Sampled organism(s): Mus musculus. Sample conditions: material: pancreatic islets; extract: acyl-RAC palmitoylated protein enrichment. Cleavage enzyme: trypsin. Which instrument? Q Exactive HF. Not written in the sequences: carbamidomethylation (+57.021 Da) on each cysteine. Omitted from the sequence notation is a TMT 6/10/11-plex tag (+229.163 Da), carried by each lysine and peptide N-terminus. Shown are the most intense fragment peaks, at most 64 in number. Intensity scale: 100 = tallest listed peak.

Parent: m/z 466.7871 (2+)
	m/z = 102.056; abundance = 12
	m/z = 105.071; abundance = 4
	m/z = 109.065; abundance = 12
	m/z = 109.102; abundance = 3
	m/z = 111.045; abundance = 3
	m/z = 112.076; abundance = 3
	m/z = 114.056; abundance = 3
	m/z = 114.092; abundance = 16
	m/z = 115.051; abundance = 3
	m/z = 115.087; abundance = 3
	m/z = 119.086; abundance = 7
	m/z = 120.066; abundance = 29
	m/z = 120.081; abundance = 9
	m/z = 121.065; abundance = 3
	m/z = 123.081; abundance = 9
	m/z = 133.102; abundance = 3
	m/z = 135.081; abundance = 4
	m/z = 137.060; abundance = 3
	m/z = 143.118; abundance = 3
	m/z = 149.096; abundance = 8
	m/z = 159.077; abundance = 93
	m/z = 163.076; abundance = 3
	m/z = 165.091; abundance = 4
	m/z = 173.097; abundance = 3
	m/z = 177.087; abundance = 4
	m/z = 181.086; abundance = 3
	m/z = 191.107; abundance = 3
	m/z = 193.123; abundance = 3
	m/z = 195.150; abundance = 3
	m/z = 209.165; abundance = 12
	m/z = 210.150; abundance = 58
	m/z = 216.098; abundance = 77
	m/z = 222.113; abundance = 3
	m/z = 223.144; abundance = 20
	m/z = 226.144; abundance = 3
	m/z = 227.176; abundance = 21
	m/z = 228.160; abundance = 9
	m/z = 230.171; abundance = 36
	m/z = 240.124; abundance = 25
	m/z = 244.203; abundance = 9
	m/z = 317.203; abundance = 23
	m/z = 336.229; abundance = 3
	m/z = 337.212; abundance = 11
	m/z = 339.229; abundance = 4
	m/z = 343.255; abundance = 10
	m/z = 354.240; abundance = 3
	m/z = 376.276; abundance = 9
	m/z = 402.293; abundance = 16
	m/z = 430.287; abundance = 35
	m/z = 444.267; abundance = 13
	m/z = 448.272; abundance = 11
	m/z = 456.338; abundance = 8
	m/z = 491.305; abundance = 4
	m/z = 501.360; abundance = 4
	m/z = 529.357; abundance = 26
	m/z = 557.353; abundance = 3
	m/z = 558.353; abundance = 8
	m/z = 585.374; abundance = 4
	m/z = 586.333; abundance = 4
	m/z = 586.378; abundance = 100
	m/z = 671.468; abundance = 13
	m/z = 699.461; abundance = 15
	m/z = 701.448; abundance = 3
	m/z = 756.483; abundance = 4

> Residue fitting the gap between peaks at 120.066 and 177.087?
The residue mass of glycine (G) is 57.021, which matches the gap of 57.021.

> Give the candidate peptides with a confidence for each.
SLVGLGGT
Estimated confidence: firm

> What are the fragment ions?
mz,ion
102.056,y1-H2O
115.051,internal GG
120.066,y1
159.077,y2-H2O
177.087,y2
216.098,y3-H2O
230.171,cleaved tag
317.203,b1
402.293,a2
430.287,b2
501.360,a3
529.357,b3
586.378,b4
671.468,a5
699.461,b5
756.483,b6

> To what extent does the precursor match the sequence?
The calculated m/z comes out at 466.7843, for an error of +5.9 ppm.

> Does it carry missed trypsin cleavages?
Count: 0.